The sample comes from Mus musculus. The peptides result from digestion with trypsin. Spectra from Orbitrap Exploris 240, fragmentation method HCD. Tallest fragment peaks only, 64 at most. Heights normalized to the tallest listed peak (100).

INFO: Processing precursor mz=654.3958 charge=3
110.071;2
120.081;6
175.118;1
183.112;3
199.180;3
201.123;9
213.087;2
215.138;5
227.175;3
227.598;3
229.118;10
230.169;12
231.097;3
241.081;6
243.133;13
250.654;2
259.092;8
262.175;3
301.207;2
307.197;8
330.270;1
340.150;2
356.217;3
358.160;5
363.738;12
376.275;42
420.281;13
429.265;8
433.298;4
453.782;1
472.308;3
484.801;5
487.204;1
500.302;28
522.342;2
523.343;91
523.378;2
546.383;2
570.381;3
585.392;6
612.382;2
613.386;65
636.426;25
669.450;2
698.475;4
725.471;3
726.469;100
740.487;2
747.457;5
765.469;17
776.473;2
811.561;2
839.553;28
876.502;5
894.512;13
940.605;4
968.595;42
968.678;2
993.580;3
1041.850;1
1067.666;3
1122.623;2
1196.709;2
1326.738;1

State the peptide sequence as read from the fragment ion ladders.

Charge 3+ and m/z 654.3958 put the neutral mass of the precursor at 1960.166 Da.

In the y series, reading runs from the C-terminus and begins at water plus a proton (19.018):
y1 376.275: +357.257 = K(+229.16)
y2 523.343: +147.068 = F
y3 636.426: +113.083 = L/I
y4 765.469: +129.043 = E
y5 894.512: +129.043 = E
y6 993.580: +99.068 = V
y7 1122.623: +129.043 = E
Delta (MH+ - last y): 838.55 = a stretch of undetermined residues

b series | from N-terminus | start H+ (1.007):
b1 301.207: +300.200 = A with the terminal +229.16
b2 429.265: +128.058 = Q
b3 500.302: +71.037 = A
b4 613.386: +113.084 = L/I
b5 726.469: +113.083 = L/I
b6 839.553: +113.084 = L/I
b7 968.595: +129.042 = E
b8 1067.666: +99.071 = V
b9 1196.709: +129.043 = E

Answer: the peptide is (+229.16)-AQALLLEVEEIFK(+229.16), with calculated mass 1960.165 Da. Telling L from I takes more than these masses.

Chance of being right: 99%
Labelled peaks: immonium F = 120.08, int(LL-CO) = 199.18, int(EV-CO) = 201.12, int(LE-CO) = 215.14, int(LL) = 227.18, int(EV) = 229.12, cleaved tag = 230.17, int(EE-CO) = 231.10, int(EE-H2O) = 241.08, int(LE) = 243.13, int(EE) = 259.09, y2++ = 262.18, b1+ = 301.21, int(EVE-H2O) = 340.15, int(LLE) = 356.22, int(EVE) = 358.16, y1+ = 376.28, b2+ = 429.27, a3+ = 472.31, int(EVEE) = 487.20, b3+ = 500.30, y2+ = 523.34, a4+ = 585.39, b4+ = 613.39, y3+ = 636.43, a5+ = 698.48, b5+ = 726.47, y4-H2O+ = 747.46, y4+ = 765.47, a6+ = 811.56, b6+ = 839.55, y5-H2O+ = 876.50, y5+ = 894.51, a7+ = 940.61, b7+ = 968.60, y6+ = 993.58, b8+ = 1067.67, y7+ = 1122.62, b9+ = 1196.71